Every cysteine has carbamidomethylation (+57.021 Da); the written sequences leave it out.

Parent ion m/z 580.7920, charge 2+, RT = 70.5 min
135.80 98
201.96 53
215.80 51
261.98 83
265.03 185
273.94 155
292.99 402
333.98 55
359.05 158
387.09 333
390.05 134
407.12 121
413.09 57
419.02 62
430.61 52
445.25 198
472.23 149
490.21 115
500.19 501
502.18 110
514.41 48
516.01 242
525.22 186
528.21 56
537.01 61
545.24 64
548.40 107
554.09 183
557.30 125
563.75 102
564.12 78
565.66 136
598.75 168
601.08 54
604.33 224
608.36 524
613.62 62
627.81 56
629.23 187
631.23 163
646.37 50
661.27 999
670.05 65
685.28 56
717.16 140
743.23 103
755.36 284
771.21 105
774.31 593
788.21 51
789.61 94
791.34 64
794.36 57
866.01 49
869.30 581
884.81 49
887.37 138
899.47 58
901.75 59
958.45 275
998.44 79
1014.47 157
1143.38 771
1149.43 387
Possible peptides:
* AMAIIGDVQDK | secure
Formula: C49H85N13O17S
Calculated monoisotopic mass: 1159.5907 Da
Share of listed intensity explained: 38%
Bond coverage: 9 of 10
Protein's organism: Desulfobacula toluolica
Observed mass: 1159.569 Da
Order not fixed by the main ion series: D7-V8
Assignments: 261.98 -> y2, 273.94 -> b3, 359.05 -> a4, 387.09 -> b4, 390.05 -> y3, 472.23 -> a5 or y4-NH3, 500.19 -> b5, 545.24 -> y10++, 557.30 -> b6, 604.33 -> y5, 661.27 -> y6, 771.21 -> b8, 774.31 -> y7, 887.37 -> y8, 899.47 -> b9, 958.45 -> y9, 1014.47 -> b10

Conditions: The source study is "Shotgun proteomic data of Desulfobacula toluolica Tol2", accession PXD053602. The sample analysed here came from Desulfobacula toluolica Tol2. The study compares proteomes of the sulfate-reducing bacterium Desulfobacula toluolica Tol2 grown on different organic substrates, as part of a comparative proteogenomic analysis of six Desulfobacteraceae members. Soluble proteins were analysed by gel-free shotgun proteomics for each substrate condition. The sample: strain: Tol2; material: cells. Proteolysis was carried out with trypsin. MS used: Bruker Daltonics amaZon series. Fragment masses are of low resolution, good to about 0.5 m/z.